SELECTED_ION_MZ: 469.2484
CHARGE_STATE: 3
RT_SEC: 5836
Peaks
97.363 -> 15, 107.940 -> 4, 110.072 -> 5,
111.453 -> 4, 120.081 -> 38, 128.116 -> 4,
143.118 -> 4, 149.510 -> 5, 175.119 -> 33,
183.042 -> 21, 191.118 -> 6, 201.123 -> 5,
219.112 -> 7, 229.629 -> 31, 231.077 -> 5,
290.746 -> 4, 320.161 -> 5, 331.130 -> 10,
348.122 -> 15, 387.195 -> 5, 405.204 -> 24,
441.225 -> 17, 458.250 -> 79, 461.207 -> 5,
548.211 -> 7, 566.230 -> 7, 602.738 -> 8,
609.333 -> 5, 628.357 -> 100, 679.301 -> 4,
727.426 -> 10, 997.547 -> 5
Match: FATMDLVGLPWR
Probability correct: 99%
Error: +0.7 ppm | Explained intensity: 73% | Cleavages seen: 7 of 11 | Protein match: Proline--tRNA ligase (proS, A1B1L0) | Residues: 392-403 | Protein's organism: Paracoccus denitrificans | Neutral mass: 1404.723 Da
Fragment matches:
y1 +R	175.119
y3 +PW	458.250
y3++	229.629
y5 +GL	628.357
y6 +V	727.426
b2 +FA	219.112
b3 +T	320.161
b5 +MD	566.230
y3-NH3	441.225
b5-H2O	548.211
a2	191.118
internal TMD	348.122
internal TMDL	461.207
immonium F	120.081

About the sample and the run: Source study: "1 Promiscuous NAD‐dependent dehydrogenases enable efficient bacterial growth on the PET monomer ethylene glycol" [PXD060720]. The sample material stems from Paracoccus denitrificans SD1. The sample: material: cells. The sample was digested using trypsin. Which instrument and fragmentation? Orbitrap Exploris 480 and HCD.